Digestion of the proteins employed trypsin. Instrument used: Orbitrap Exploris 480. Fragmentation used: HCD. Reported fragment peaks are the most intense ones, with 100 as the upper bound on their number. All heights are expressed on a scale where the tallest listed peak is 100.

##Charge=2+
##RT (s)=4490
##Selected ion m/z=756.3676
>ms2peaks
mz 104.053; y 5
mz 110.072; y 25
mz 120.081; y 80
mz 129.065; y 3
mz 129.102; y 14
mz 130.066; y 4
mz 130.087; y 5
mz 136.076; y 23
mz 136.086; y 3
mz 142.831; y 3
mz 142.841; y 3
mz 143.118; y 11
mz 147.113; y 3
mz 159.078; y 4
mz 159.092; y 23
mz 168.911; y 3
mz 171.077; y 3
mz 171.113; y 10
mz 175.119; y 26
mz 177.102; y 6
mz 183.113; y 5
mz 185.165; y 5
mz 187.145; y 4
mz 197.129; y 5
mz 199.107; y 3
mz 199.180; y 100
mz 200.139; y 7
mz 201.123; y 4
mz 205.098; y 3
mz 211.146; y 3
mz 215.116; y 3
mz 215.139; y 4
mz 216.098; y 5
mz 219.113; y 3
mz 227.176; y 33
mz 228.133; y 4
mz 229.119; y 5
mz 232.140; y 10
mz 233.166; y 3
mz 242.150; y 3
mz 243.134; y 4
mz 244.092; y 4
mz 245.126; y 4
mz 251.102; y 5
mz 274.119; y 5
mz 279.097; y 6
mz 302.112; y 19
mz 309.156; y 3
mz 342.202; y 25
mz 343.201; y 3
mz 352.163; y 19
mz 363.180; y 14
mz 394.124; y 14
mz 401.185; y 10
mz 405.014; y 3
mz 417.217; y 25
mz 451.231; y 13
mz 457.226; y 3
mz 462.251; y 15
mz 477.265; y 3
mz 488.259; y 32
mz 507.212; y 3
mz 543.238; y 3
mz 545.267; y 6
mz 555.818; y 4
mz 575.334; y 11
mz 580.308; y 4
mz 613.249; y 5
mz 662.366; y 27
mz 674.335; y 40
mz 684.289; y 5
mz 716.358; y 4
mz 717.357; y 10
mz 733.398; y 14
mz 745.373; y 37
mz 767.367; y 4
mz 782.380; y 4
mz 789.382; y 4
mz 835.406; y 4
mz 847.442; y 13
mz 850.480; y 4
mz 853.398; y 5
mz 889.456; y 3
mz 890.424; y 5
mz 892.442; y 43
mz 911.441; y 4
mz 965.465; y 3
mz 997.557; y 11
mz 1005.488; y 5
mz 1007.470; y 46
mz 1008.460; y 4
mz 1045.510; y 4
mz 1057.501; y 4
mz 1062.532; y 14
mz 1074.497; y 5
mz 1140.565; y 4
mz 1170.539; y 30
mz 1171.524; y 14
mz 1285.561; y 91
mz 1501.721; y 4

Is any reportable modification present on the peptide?
No, none to report.

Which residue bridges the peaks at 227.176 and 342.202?
For a gap of 115.026, the match is aspartate (D), with residue mass 115.027.

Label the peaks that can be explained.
{"175.119": "y1+ +R", "417.217": "y4+ +GAN", "488.259": "y5+ +A", "674.335": "y6+ +W", "745.373": "y7+ +A", "892.442": "y8+ +F", "1007.470": "y9+ +D", "1170.539": "y10+ +Y", "1285.561": "y11+ +D", "227.176": "b2+ +LI", "342.202": "b3+ +D", "767.367": "b6+ +YDF", "199.180": "a2+", "129.065": "int. AG", "201.123": "int. ID-CO", "219.113": "int. FA", "229.119": "int. ID", "251.102": "int. DY-CO", "279.097": "int. DY", "394.124": "int. DYD", "507.212": "int. IDYD", "120.081": "immonium F", "136.076": "immonium Y", "159.092": "immonium W"}

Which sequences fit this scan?
  LIDYDFAWAGANR, secure, 99%
Probable co-eluting peptide: VDHVLSNSFGFGGTNASLVMGR/3 at m/z 755.71, with y2+ 232.140, b3+ 352.163, y3+ 363.180, b4+ 451.231, y4+ 462.251, y5+ 575.334, y6+ 662.366, y7+ 733.398, y8+ 847.442, y11+ 1062.532